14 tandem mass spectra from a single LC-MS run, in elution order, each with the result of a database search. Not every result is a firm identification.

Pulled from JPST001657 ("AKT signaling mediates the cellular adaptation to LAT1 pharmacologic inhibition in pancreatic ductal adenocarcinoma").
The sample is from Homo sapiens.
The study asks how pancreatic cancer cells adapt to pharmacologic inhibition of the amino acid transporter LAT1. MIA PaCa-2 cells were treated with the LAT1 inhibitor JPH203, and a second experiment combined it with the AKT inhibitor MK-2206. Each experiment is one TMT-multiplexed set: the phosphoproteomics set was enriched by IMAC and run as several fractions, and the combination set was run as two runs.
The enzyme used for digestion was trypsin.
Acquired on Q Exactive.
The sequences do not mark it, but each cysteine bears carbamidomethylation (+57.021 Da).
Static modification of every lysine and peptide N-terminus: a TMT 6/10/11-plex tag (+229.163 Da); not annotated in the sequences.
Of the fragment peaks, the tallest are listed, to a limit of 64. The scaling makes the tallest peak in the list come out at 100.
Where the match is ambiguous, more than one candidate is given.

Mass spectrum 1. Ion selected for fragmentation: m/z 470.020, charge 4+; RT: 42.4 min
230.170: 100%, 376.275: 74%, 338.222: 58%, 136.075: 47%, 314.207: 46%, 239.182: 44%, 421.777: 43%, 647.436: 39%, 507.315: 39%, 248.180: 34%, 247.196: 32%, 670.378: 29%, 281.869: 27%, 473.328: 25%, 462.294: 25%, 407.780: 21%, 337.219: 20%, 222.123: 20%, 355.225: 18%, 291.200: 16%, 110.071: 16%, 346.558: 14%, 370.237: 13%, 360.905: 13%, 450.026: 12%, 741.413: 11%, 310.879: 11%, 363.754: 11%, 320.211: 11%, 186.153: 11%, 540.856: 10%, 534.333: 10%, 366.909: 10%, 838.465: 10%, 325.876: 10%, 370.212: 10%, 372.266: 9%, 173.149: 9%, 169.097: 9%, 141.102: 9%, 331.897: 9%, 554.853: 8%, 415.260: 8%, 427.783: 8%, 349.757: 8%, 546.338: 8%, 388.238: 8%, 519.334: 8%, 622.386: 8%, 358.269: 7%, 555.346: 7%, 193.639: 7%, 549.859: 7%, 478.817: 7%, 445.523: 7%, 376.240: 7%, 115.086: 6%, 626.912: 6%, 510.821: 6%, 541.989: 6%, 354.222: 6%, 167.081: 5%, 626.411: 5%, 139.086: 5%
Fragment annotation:
- 376.275: y(1) +K
- 507.315: y(2) +M
- 670.378: y(3) +Y
- 741.413: y(4) +A
- 838.465: y(5) +P
- 193.639: b(1) 2+ +R
- 372.266: b(2) 2+ +K
- 291.200: b(3) 3+ +Q
- 363.754: b(2)-NH3 2+
- 427.783: b(3)-NH3 2+
- 519.334: b(5)-H3PO4 2+
- 554.853: b(6)-H3PO4 2+
- 136.075: imm(Y)
- 230.170: cleaved tag
Leading candidate: RKQS(+79.97)PAYMK with an M+1 precursor, probability 0.98

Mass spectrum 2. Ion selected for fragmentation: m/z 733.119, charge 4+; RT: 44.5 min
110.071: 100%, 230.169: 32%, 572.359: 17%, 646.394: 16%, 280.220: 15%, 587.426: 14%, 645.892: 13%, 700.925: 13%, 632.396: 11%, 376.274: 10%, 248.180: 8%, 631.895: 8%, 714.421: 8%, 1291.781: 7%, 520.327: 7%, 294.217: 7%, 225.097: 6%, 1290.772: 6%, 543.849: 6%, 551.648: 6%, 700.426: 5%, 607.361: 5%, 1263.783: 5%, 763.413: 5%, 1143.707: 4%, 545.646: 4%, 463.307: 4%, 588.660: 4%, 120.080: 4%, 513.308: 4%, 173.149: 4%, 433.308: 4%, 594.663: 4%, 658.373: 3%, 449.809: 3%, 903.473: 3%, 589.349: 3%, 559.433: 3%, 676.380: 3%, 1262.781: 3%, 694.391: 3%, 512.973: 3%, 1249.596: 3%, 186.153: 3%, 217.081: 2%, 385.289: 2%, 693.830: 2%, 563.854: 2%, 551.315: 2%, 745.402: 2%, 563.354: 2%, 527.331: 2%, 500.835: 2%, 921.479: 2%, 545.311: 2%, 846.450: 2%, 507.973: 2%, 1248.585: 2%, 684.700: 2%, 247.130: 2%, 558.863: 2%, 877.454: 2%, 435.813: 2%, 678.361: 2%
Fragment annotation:
- 376.274: y(1) +K
- 463.307: y(2) +S
- 520.327: y(3) +G
- 607.361: y(4) +S
- 694.391: y(5) +S
- 587.426: b(1) +K
- 294.217: b(1) 2+
- 449.809: b(4) 2+ +PLT
- 543.849: b(6) 2+ +TS
- 1143.707: b(7) +G
- 572.359: b(7) 2+
- 1290.772: b(8) +F
- 645.892: b(8) 2+
- 714.421: b(9) 2+ +H
- 551.315: b(11) 3+ +HS
- 589.349: y(4)-H2O
- 676.380: y(5)-H2O
- 763.413: y(6)-H3PO4
- 921.479: y(8)-H3PO4
- 563.354: b(7)-H2O 2+
- 559.433: a(1)
- 1262.781: a(8)
- 217.081: int. SE
- 225.097: int. HS
- 110.071: imm(H)
- 120.080: imm(F)
- 230.169: cleaved tag
- 551.648: b(11) 3+ isotope
- 563.854: b(7)-H2O 2+ isotope
- 646.394: b(8) 2+ isotope
- 1263.783: a(8) isotope
- 1291.781: b(8) isotope
Leading candidate: KPLTTSGFHHSEEGTS(+79.97)SSGSK with an M+1 precursor, probability 0.70; or KPLTTSGFHHSEEGTSS(+79.97)SGSK with an M+1 precursor, probability 0.15; or KPLTTSGFHHSEEGT(+79.97)SSSGSK with an M+1 precursor, probability 0.05
The doubt is over which residue is modified.

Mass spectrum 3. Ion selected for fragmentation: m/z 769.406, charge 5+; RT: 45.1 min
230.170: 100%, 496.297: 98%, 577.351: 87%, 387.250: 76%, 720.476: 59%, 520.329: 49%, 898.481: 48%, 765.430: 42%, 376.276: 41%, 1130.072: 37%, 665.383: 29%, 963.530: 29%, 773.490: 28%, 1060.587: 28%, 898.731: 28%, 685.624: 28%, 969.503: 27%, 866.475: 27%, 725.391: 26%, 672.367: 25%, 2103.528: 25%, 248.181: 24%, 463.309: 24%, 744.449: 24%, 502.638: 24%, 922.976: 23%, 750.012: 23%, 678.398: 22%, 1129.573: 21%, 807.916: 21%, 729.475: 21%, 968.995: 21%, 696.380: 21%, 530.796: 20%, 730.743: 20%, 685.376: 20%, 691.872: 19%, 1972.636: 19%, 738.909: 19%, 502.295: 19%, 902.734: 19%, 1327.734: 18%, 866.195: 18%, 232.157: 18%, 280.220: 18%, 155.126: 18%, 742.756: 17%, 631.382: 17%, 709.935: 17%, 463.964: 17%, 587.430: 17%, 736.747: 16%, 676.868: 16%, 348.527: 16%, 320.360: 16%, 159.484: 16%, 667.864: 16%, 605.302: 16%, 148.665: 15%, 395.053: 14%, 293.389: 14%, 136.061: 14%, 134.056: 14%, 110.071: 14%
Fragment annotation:
- 376.276: y(1) +K
- 463.309: y(2) +S
- 232.157: y(2) 2+
- 520.329: y(3) +G
- 577.351: y(4) +G
- 678.398: y(5) +T
- 765.430: y(6) +S
- 866.475: y(7) +T
- 963.530: y(8) +P
- 968.995: y(17) 2+
- 1129.573: y(20) 2+ +PSH
- 587.430: b(1) +K
- 773.490: b(3) +AD
- 387.250: b(3) 2+
- 502.295: b(5) 2+ +TE
- 110.071: imm(H)
- 230.170: cleaved tag
- 969.503: y(17) 2+ isotope
- 1130.072: y(20) 2+ isotope
Leading candidate: KADTEGKS(+79.97)PSHSSSNRPFTPPTSTGGSK with an M+1 precursor, probability 0.90

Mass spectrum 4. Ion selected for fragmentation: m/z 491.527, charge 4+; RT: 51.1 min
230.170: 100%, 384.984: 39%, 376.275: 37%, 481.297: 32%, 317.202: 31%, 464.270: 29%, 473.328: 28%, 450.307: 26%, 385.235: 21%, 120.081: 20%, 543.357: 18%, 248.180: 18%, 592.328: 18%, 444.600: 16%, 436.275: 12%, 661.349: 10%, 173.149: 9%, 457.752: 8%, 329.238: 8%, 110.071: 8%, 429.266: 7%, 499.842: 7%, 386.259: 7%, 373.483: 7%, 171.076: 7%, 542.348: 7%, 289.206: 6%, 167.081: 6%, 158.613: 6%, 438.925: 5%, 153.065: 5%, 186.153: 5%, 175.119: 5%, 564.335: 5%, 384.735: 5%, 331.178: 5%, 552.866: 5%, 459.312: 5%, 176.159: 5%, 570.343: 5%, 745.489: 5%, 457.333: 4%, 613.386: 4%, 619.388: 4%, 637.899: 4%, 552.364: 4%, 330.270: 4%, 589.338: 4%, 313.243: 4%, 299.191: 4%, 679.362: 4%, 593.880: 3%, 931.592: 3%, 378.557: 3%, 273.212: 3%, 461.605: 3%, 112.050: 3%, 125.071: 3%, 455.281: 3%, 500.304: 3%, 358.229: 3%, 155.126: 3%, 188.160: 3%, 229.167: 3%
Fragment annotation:
- 376.275: y(1) +K
- 473.328: y(2) +P
- 317.202: b(1) +S
- 464.270: b(2) +F
- 592.328: b(3) +Q
- 679.362: b(4) +S
- 542.348: y(3)-H3PO4
- 450.307: y(4)-H3PO4 2+
- 499.842: y(5)-H3PO4 2+
- 543.357: y(6)-H3PO4 2+
- 593.880: y(7)-H3PO4 2+
- 661.349: b(4)-H2O
- 289.206: a(1)
- 436.275: a(2)
- 564.335: a(3)
- 120.081: imm(F)
- 230.170: cleaved tag
Leading candidate: SFQSTSVKS(+79.97)PK, probability 0.95

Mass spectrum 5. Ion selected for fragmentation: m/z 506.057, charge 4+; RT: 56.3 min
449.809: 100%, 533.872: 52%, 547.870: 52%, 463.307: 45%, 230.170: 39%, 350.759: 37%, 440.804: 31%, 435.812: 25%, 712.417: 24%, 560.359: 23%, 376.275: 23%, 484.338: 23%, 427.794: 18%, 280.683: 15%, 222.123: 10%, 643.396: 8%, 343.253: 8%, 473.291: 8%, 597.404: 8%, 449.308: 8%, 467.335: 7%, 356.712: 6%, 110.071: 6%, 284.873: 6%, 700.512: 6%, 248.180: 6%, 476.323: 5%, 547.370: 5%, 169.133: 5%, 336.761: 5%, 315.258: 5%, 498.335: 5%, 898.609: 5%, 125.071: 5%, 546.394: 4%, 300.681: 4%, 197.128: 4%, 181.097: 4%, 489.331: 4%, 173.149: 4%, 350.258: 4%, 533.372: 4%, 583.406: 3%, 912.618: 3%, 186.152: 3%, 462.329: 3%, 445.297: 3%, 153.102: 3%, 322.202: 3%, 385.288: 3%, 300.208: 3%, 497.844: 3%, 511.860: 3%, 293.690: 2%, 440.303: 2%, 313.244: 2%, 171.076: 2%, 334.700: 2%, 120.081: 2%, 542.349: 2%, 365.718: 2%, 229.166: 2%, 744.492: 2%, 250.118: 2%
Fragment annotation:
- 376.275: y(1) +K
- 463.307: y(2) +S
- 560.359: y(3) +P
- 280.683: y(3) 2+
- 343.253: b(1) +I
- 700.512: b(2) +K
- 350.759: b(2) 2+
- 898.609: b(4) +PT
- 449.809: b(4) 2+
- 498.335: b(5) 2+ +P
- 547.870: b(6) 2+ +V
- 597.404: b(7) 2+ +V
- 445.297: y(2)-H2O
- 542.349: y(3)-H2O
- 643.396: y(4)-H3PO4
- 322.202: y(4)-H3PO4 2+
- 365.718: y(5)-H3PO4 2+
- 440.804: b(4)-H2O 2+
- 489.331: b(5)-H2O 2+
- 315.258: a(1)
- 169.133: int. PV-CO
- 197.128: int. PV
- 230.170: cleaved tag
Leading candidate: IKPTPVVST(+79.97)PSK, probability 0.95

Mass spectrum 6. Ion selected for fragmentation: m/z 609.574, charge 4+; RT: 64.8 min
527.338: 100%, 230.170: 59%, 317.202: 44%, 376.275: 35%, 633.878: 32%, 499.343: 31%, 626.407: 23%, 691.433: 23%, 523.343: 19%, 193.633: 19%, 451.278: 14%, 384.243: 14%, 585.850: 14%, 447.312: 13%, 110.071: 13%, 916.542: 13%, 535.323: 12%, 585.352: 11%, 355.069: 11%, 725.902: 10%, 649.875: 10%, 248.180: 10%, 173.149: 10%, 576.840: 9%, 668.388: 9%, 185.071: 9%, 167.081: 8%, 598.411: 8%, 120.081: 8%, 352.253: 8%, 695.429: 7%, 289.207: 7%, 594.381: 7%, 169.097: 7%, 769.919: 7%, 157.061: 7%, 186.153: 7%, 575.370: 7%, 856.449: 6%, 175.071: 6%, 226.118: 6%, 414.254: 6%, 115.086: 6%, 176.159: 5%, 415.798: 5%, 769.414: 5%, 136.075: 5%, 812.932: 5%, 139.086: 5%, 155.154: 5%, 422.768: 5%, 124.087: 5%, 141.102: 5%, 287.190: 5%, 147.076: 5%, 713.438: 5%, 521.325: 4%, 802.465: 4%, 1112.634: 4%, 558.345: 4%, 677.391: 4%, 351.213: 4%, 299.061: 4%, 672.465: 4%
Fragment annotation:
- 376.275: y(1) +K
- 523.343: y(2) +F
- 594.381: y(3) +A
- 691.433: y(4) +P
- 916.542: y(6) +PQ
- 585.352: y(8) 2+ +PR
- 633.878: y(9) 2+ +P
- 317.202: b(1) +S
- 414.254: b(2) +P
- 527.338: b(3) +L
- 626.407: b(4) +V
- 713.438: b(5) +S
- 802.465: y(5)-NH3
- 576.840: y(8)-NH3 2+
- 668.388: y(10)-H3PO4 2+
- 725.902: y(11)-H3PO4 2+
- 769.414: y(12)-H3PO4 2+
- 812.932: y(13)-H3PO4 2+
- 856.449: y(14)-H3PO4 2+
- 695.429: b(5)-H2O
- 289.207: a(1)
- 499.343: a(3)
- 598.411: a(4)
- 141.102: int. PA-CO
- 147.076: int. SS-CO
- 157.061: int. SS-H2O
- 169.097: int. PA
- 175.071: int. SS
- 226.118: int. PQ
- 351.213: int. PPR
- 120.081: imm(F)
- 230.170: cleaved tag
- 585.850: y(8) 2+ isotope
- 769.919: y(12)-H3PO4 2+ isotope
Leading candidate: SPLVSSSDS(+79.97)PPRPQPAFK, probability 0.95

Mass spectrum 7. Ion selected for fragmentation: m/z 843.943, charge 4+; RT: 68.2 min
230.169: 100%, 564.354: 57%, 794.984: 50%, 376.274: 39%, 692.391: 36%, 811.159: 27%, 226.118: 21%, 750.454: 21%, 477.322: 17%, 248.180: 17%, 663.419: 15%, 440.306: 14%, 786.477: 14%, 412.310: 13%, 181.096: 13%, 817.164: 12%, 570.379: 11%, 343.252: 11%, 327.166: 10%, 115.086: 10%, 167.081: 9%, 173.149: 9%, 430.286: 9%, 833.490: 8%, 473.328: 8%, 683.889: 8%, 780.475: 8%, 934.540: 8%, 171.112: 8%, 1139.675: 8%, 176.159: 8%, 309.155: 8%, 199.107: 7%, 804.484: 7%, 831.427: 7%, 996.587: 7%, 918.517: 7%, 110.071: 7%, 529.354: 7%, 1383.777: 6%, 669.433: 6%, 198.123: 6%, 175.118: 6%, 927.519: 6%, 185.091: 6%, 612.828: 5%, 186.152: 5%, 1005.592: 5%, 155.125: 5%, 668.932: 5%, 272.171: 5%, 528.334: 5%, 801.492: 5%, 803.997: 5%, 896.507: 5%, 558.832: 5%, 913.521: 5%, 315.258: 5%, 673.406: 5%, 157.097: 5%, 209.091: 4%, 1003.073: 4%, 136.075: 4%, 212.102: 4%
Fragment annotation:
- 376.274: y(1) +K
- 477.322: y(2) +T
- 564.354: y(3) +S
- 663.419: y(4) +V
- 750.454: y(5) +S
- 343.252: b(1) +L
- 430.286: b(2) +S
- 529.354: b(3) +V
- 673.406: b(5) +GS
- 558.832: b(9) 2+
- 833.490: y(6)-CH4SO
- 934.540: y(7)-CH4SO
- 1383.777: b(12)-H3PO4
- 692.391: b(12)-H3PO4 2+
- 831.427: b(14)-H2O 2+
- 315.258: a(1)
- 309.155: int. TPQ-H2O
- 327.166: int. TPQ
- 230.169: cleaved tag
Leading candidate: LSVGSVTSRPST(+79.97)PTLGTPTPQTM(+15.99)SVSTK with an M+1 precursor, probability 0.55; or LSVGSVTSRPS(+79.97)TPTLGTPTPQTM(+15.99)SVSTK with an M+1 precursor, probability 0.15
The doubt is over which residue is modified.

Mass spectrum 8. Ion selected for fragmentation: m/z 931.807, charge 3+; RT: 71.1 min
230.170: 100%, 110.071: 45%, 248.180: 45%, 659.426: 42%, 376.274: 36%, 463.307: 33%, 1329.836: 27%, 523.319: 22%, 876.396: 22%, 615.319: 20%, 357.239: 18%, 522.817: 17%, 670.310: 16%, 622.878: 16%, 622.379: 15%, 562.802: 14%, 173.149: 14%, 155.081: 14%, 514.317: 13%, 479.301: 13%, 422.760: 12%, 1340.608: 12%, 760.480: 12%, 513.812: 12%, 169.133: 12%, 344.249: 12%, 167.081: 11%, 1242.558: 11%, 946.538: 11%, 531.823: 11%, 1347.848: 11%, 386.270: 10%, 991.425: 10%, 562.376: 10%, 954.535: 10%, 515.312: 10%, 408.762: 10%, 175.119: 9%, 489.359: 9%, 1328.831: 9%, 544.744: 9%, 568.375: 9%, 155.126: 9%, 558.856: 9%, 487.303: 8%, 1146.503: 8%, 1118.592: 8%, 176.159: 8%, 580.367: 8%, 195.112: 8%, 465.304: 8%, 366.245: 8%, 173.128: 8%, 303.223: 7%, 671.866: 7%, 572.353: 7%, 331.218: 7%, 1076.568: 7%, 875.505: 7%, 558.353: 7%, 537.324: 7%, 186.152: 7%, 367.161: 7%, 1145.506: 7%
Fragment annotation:
- 376.274: y(1) +K
- 463.307: y(2) +S
- 562.376: y(3) +V
- 659.426: y(4) +P
- 760.480: y(5) +T
- 875.505: y(6) +D
- 946.538: y(7) +A
- 357.239: b(3)-H3PO4 2+
- 422.760: b(4)-H3PO4 2+
- 479.301: b(5)-H3PO4 2+
- 522.817: b(6)-H3PO4 2+
- 562.802: b(6)-H2O 2+
- 572.353: b(7)-H3PO4 2+
- 230.170: cleaved tag
- 523.319: b(6)-H3PO4 2+ isotope
Leading candidate: KGS(+79.97)MISVMSSEGNADTPVSK with an M+1 precursor, probability 0.95

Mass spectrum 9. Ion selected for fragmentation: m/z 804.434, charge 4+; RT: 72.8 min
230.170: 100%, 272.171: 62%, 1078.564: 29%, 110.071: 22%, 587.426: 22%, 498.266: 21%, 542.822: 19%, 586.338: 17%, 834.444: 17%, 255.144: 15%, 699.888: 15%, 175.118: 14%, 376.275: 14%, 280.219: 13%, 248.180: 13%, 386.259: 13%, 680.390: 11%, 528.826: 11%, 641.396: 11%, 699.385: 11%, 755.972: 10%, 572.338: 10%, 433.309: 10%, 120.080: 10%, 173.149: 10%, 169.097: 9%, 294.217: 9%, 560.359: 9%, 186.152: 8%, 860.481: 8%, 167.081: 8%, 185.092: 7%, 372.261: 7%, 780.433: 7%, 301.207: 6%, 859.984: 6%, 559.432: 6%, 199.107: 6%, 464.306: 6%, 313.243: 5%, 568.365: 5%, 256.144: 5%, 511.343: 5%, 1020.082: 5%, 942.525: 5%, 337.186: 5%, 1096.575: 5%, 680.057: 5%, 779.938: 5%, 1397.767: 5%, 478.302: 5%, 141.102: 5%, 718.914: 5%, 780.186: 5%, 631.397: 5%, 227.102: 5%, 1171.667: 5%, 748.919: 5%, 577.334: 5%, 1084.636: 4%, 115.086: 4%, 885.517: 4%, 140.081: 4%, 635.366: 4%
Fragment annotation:
- 175.118: y(1) +R
- 272.171: y(2) +P
- 498.266: y(4) +PE
- 587.426: b(1) +K
- 294.217: b(1) 2+
- 386.259: b(3) 2+ +PS
- 478.302: b(5) 2+ +PS
- 1084.636: b(6) +E
- 542.822: b(6) 2+
- 1171.667: b(7) +S
- 586.338: b(7) 2+
- 1397.767: b(9) +PE
- 699.385: b(9) 2+
- 680.057: b(12) 3+ +PWK
- 255.144: y(2)-NH3
- 834.444: y(8)-H3PO4
- 1078.564: y(10)-H3PO4
- 859.984: y(13)-H3PO4 2+
- 577.334: b(7)-H2O 2+
- 559.432: a(1)
- 141.102: int. PA-CO
- 167.081: int. PS-H2O
- 169.097: int. PA
- 185.092: int. PS
- 199.107: int. PE-CO
- 227.102: int. PE
- 641.396: int. PWK
- 885.517: int. PWKPF
- 120.080: imm(F)
- 230.170: cleaved tag
- 680.390: b(12) 3+ isotope
- 699.888: b(9) 2+ isotope
- 860.481: y(13)-H3PO4 2+ isotope
Leading candidate: KPSPSESPEPWKPFPAVS(+79.97)PEPR with an M+1 precursor, probability 0.99

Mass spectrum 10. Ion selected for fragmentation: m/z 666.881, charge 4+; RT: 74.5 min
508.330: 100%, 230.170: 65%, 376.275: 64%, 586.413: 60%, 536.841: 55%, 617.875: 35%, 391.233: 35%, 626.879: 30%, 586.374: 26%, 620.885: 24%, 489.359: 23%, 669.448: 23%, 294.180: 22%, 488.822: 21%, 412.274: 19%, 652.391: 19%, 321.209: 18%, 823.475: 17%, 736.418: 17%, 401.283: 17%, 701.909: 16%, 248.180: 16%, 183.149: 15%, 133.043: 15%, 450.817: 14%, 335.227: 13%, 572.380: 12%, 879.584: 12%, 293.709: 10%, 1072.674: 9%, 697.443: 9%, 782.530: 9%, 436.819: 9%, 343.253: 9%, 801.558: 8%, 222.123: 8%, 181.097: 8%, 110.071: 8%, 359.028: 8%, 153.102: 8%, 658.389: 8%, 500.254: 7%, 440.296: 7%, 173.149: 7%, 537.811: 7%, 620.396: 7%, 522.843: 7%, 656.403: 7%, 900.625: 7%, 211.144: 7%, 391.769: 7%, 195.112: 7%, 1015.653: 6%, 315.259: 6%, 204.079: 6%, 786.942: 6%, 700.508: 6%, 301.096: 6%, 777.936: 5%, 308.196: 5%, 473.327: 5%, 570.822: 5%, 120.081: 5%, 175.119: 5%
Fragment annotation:
- 376.275: y(1) +K
- 489.359: y(2) +I
- 586.413: y(3) +P
- 293.709: y(3) 2+
- 537.811: y(7) 2+
- 700.508: b(2) +KL
- 801.558: b(3) +T
- 401.283: b(3) 2+
- 900.625: b(4) +V
- 450.817: b(4) 2+
- 1015.653: b(5) +N(+0.98)
- 508.330: b(5) 2+
- 1072.674: b(6) +G
- 536.841: b(6) 2+
- 586.374: b(7) 2+ +V
- 701.909: b(9) 2+ +CA
- 669.448: y(4)-H3PO4
- 335.227: y(4)-H3PO4 2+
- 782.530: y(5)-H3PO4
- 391.769: y(5)-H3PO4 2+
- 879.584: y(6)-H3PO4
- 440.296: y(6)-H3PO4 2+
- 488.822: y(7)-H3PO4 2+
- 736.418: b(10)-H2O 2+
- 786.942: b(11)-H2O 2+
- 183.149: int. PL-CO
- 195.112: int. PP
- 211.144: int. PL
- 308.196: int. PPL
- 133.043: imm(C(cam))
- 230.170: cleaved tag
Leading candidate: KLTVN(+0.98)GVCASTPPLT(+79.97)PIK, probability 0.90

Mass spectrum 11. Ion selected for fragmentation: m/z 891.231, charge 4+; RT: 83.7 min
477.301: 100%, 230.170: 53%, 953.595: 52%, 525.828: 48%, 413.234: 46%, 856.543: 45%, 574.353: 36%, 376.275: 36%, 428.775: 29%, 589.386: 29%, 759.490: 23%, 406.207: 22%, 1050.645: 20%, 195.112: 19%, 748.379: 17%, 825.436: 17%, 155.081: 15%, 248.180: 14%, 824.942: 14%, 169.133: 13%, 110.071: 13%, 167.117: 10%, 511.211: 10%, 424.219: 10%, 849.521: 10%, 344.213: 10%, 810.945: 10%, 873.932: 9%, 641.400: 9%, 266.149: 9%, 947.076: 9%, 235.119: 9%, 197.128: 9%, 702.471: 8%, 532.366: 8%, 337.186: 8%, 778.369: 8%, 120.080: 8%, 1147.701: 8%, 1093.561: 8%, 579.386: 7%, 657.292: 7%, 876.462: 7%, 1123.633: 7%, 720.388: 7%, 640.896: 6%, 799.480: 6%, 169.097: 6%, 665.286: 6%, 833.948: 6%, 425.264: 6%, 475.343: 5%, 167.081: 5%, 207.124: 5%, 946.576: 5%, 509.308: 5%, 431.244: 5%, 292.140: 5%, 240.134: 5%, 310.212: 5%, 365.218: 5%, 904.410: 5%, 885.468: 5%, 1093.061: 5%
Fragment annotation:
- 376.275: y(1) +K
- 475.343: y(2) +V
- 532.366: y(3) +G
- 589.386: y(4) +G
- 702.471: y(5) +L
- 759.490: y(6) +G
- 856.543: y(7) +P
- 428.775: y(7) 2+
- 953.595: y(8) +P
- 477.301: y(8) 2+
- 1050.645: y(9) +P
- 525.828: y(9) 2+
- 1147.701: y(10) +P
- 574.353: y(10) 2+
- 344.213: b(1) +N
- 511.211: b(2) +S(+79.97)
- 665.286: b(4) +PG
- 778.369: b(5) +L
- 873.932: b(15) 2+
- 413.234: b(2)-H3PO4
- 904.410: b(7)-H2O
- 1123.633: b(10)-H3PO4
- 824.942: b(15)-H3PO4 2+
- 155.081: int. PG
- 167.117: int. PP-CO
- 169.097: int. PA
- 195.112: int. PP
- 207.124: int. PH-CO
- 235.119: int. PH
- 240.134: int. PAA
- 266.149: int. PPA
- 292.140: int. PHG
- 337.186: int. PPAA
- 365.218: int. PPGL
- 424.219: int. PPAAS
- 657.292: int. PHGPHM
- 110.071: imm(H)
- 230.170: cleaved tag
Leading candidate: NS(+79.97)PGLGSLVSPHGPHMPPAASIPPPPGLGGVK with an M+1 precursor, probability 0.99

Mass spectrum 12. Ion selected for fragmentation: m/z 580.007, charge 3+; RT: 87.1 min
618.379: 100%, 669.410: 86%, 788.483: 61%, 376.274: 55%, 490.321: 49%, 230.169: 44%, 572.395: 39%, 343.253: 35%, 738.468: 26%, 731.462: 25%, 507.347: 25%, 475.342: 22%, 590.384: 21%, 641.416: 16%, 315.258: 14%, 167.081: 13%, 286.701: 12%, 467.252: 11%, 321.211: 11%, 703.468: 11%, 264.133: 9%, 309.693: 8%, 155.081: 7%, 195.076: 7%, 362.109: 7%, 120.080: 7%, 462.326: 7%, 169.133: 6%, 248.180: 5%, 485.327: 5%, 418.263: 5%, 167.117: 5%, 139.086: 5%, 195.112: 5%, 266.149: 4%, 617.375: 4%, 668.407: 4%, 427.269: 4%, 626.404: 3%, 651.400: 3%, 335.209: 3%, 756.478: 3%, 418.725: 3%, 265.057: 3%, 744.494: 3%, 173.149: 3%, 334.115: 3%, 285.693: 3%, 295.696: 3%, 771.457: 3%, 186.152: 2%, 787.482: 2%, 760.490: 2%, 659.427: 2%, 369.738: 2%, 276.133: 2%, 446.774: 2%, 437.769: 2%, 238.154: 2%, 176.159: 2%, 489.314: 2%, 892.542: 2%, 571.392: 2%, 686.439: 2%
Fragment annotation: none
Leading candidate: none found

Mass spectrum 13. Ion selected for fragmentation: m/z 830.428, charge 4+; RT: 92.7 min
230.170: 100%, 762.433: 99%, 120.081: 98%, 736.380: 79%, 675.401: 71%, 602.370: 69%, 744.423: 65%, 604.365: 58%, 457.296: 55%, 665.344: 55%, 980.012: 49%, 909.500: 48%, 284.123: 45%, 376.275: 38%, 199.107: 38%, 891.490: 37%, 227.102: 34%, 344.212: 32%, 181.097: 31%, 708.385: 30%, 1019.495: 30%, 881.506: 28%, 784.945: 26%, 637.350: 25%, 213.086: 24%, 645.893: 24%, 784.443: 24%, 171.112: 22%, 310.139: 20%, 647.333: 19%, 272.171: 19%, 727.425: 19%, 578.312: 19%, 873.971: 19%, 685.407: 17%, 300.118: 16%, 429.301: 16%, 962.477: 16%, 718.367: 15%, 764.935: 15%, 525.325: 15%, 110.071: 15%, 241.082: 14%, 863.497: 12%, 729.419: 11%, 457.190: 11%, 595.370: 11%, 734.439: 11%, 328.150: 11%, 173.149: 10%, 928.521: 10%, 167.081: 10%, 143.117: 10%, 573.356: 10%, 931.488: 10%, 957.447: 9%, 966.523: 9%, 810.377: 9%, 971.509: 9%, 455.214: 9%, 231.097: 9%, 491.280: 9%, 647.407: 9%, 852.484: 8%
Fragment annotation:
- 376.275: y(1) +K
- 602.370: y(3) +PE
- 344.212: b(1) +N
- 457.296: b(2) +L
- 604.365: b(3) +F
- 675.401: b(4) +A
- 762.433: b(5) +S
- 909.500: b(6) +F
- 685.407: y(4)-H3PO4
- 595.370: y(6)-H3PO4 2+
- 645.893: y(7)-H3PO4 2+
- 727.425: y(8)-H3PO4 2+
- 784.443: y(9)-H3PO4 2+
- 744.423: b(5)-H2O
- 891.490: b(6)-H2O
- 429.301: a(2)
- 647.407: a(4)
- 734.439: a(5)
- 881.506: a(6)
- 171.112: int. PT-CO
- 181.097: int. PT-H2O
- 199.107: int. PT
- 213.086: int. TE-H2O
- 227.102: int. PE
- 231.097: int. TE
- 310.139: int. PTE-H2O
- 328.150: int. PTE
- 457.190: int. PTEE
- 120.081: imm(F)
- 230.170: cleaved tag
- 784.945: y(9)-H3PO4 2+ isotope
Leading candidate: NLFASFPTEESSINYTFKT(+79.97)PEK with an M+1 precursor, probability 0.95

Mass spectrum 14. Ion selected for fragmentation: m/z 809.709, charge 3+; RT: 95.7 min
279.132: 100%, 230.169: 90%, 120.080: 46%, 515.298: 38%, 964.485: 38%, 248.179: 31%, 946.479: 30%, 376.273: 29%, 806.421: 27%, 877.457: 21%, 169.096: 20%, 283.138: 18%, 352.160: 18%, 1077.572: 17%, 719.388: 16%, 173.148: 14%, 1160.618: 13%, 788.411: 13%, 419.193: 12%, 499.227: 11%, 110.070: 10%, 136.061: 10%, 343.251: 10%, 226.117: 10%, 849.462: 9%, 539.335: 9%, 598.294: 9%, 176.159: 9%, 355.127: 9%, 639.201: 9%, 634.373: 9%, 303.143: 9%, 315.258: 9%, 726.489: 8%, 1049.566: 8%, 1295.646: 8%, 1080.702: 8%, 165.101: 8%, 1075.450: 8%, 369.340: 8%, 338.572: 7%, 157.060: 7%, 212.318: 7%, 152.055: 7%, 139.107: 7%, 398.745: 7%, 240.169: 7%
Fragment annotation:
- 279.132: y(2) +PY
- 343.251: b(1) +L
- 515.298: b(3) +GD
- 719.388: b(5) +FG
- 806.421: b(6) +S
- 877.457: b(7) +A
- 964.485: b(8) +S
- 1077.572: b(9) +I
- 1295.646: b(11) +M(+15.99)A
- 419.193: y(4)-H3PO4
- 788.411: b(6)-H2O
- 946.479: b(8)-H2O
- 315.258: a(1)
- 849.462: a(7)
- 169.096: int. AP
- 283.138: int. PAN
- 120.080: imm(F)
- 230.169: cleaved tag
Leading candidate: LGDFGSASIM(+15.99)APANSFVGT(+79.97)PY, probability 0.70; or LGDFGSASIM(+15.99)APANS(+79.97)FVGTPY, probability 0.25
The doubt is over which residue is modified.